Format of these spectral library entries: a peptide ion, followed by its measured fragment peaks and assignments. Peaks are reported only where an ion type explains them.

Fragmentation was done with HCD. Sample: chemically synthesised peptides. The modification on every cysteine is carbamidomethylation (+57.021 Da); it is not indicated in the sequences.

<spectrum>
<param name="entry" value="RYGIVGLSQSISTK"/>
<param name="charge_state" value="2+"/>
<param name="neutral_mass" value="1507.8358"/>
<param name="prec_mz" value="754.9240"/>
<peak_mz>129.102 130.086 147.113 216.098 230.150 248.160 335.192 380.229 448.277 490.278 522.284 531.289 535.306 561.352 589.348 646.364 745.919 746.417 750.400 759.452 846.485 920.507 946.544 974.538 1033.584 1043.563 1061.573 1146.661 1174.657 1233.701 1243.678 1261.691 1334.731</peak_mz>
<intensity>58 22 49 16 17 60 100 16 19 18 29 24 20 13 31 26 47 77 18 64 32 13 12 35 19 40 64 68 40 17 12 28 15</intensity>
<label>"y1-H2O" "y1-NH3" "y1" "internal-SQ" "y2-H2O" "y2" "y3" "b7^2" "y4" "b4" "b10-H2O^2" "b10^2" "y5" "a5" "b5" "b6" "prec-H2O^2" "prec-NH3^2" "y7" "b7" "b8" "y9" "a9" "b9" "a10" "b10-H2O" "b10" "a11" "b11" "a12" "b12-H2O" "b12" "y13-H2O"</label>
</spectrum>
Probability correct: 0.99

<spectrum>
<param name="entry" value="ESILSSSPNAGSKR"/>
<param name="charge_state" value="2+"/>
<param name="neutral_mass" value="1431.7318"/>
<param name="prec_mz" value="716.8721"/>
<peak_mz>175.119 199.071 201.123 217.082 312.155 314.208 330.166 415.256 425.240 443.250 447.268 495.752 512.272 530.283 552.294 599.305 608.835 652.352 686.334 707.868 729.400 816.432 903.463 990.496 1103.580</peak_mz>
<intensity>7 9 4 15 47 4 48 7 7 13 6 16 11 5 38 5 21 9 5 95 63 34 52 100 35</intensity>
<label>"y1" "b2-H2O" "internal-SI" "b2" "b3-H2O" "internal-SIL" "b3" "a4" "b4-H2O" "b4" "y4" "y10^2" "b5-H2O" "b5" "y11^2" "b6-H2O" "y12^2" "y13^2" "b7-H2O" "prec-H2O^2" "y7" "y8" "y9" "y10" "y11"</label>
</spectrum>
Probability correct: 0.99

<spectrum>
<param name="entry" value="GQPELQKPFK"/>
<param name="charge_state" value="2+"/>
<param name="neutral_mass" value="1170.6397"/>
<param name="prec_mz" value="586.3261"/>
<peak_mz>129.102 130.086 147.113 169.061 186.087 199.108 227.102 242.150 340.187 391.234 468.245 484.783 493.787 519.329 549.308 596.340 647.385 760.472 889.513 986.566</peak_mz>
<intensity>11 3 8 23 32 7 17 3 6 14 12 6 100 8 4 15 6 18 11 59</intensity>
<label>"y1-H2O" "y1-NH3" "y1" "b2-NH3" "b2" "internal-PE-CO" "internal-PE" "internal-LQ" "internal-PEL" "y3" "internal-QPEL" "y8-H2O^2" "y8^2" "y4" "y9-NH3^2" "internal-PELQK" "y5" "y6" "y7" "y8"</label>
</spectrum>
Probability correct: 0.99

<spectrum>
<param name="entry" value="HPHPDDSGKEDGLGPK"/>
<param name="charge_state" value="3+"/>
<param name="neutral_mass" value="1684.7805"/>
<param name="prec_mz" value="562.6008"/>
<peak_mz>110.071 129.102 147.113 186.124 207.125 226.155 235.119 244.165 301.187 328.116 354.167 422.232 471.294 494.258 556.599 586.314 600.276 609.287 648.814 657.812 697.355 715.366 717.339 726.344 987.511 1102.541 1217.568 1314.620</peak_mz>
<intensity>56 27 6 5 10 6 100 16 19 5 37 5 17 11 7 10 6 6 5 29 5 24 15 9 7 6 6 15</intensity>
<label>"immonium H" "y1-H2O" "y1" "internal-GK" "a2" "y2-H2O" "b2" "y2" "y3" "internal-PDD" "b3-H2O" "y8^2" "y5" "y10^2" "prec-H2O^3" "y6" "y12-H2O^2" "y12^2" "y13-H2O^2" "y13^2" "y7-H2O" "y7" "y14-H2O^2" "y14^2" "y10" "y11" "y12" "y13"</label>
</spectrum>
Probability correct: 0.99

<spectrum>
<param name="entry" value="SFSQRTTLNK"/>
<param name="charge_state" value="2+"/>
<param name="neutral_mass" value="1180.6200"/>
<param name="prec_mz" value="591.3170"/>
<peak_mz>129.102 130.086 147.113 207.113 235.107 244.128 261.156 322.139 374.240 474.267 509.259 518.265 518.768 547.802 582.314 582.808 606.301 707.346 732.440 808.396 860.492 893.481 921.480 930.500 947.528 1018.494 1035.522</peak_mz>
<intensity>64 16 39 56 22 20 57 8 11 34 7 7 7 13 60 100 11 7 11 18 8 12 72 18 36 7 60</intensity>
<label>"y1-H2O" "y1-NH3" "y1" "a2" "b2" "y2-NH3" "y2" "b3" "y3" "y8^2" "b9-H2O^2" "b9^2" "b9^2+i" "y9^2" "prec-H2O^2" "prec-NH3^2" "b5" "b6" "y6" "b7" "y7" "a8" "b8" "y8-NH3" "y8" "b9-NH3" "b9"</label>
</spectrum>
Probability correct: 0.99

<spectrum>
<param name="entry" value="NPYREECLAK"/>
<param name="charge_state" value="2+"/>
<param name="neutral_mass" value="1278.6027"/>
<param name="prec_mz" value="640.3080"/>
<peak_mz>129.102 130.086 133.043 147.113 200.139 218.150 331.234 466.683 475.195 491.263 531.737 534.763 574.776 583.287 631.302 631.796 660.309 749.352 772.328 789.352 905.459 932.360 949.383 1034.472 1045.437 1062.467 1105.508 1133.504</peak_mz>
<intensity>63 43 11 86 13 82 13 15 65 19 21 11 13 55 30 100 9 10 11 37 10 12 73 59 9 65 45 85</intensity>
<label>"y1-H2O" "y1-NH3" "immonium C(cam)" "y1" "y2-H2O" "y2" "y3" "b7-NH3^2" "b7^2" "y4" "b8^2" "y8^2" "y9-NH3^2" "y9^2" "prec-H2O^2" "prec-NH3^2" "b5" "y6" "b6-NH3" "b6" "y7" "b7-NH3" "b7" "a8" "b8-NH3" "b8" "a9" "b9"</label>
</spectrum>
Probability correct: 0.99